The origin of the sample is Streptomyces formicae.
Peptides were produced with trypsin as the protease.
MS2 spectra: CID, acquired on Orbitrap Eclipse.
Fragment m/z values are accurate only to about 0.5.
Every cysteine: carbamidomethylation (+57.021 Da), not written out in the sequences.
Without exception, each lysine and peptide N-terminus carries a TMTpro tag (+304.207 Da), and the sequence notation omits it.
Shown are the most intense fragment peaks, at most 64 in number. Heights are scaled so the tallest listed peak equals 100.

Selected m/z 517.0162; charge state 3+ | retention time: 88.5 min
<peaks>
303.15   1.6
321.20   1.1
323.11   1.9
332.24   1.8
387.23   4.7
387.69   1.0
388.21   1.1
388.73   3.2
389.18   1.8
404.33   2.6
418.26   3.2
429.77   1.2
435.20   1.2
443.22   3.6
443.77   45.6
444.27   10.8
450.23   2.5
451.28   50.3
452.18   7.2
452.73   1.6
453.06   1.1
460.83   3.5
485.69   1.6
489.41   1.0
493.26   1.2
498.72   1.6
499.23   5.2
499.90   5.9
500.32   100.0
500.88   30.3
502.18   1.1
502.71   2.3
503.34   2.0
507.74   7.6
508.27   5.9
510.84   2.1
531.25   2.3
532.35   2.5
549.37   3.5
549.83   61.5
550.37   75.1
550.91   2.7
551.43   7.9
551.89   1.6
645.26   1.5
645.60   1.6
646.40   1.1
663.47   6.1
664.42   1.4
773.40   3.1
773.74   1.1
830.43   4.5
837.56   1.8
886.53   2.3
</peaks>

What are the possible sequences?
QIVQLLVK, 0.99

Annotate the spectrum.
500.32 [b6²⁺]; 550.37 [y2]; 549.83 [b7²⁺]; 451.28 [y1]; 443.77 [b5²⁺]; 452.18 [y1 13C]; 663.47 [y3]; 387.23 [b4²⁺]; 388.73 [y4²⁺]; 773.40 [b4]; 532.35 [y2-H2O]; 886.53 [b5]; 664.42 [y3 13C]

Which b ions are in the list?
b4, b5, b6 and b7.

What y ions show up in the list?
y1, y2, y3 and y4.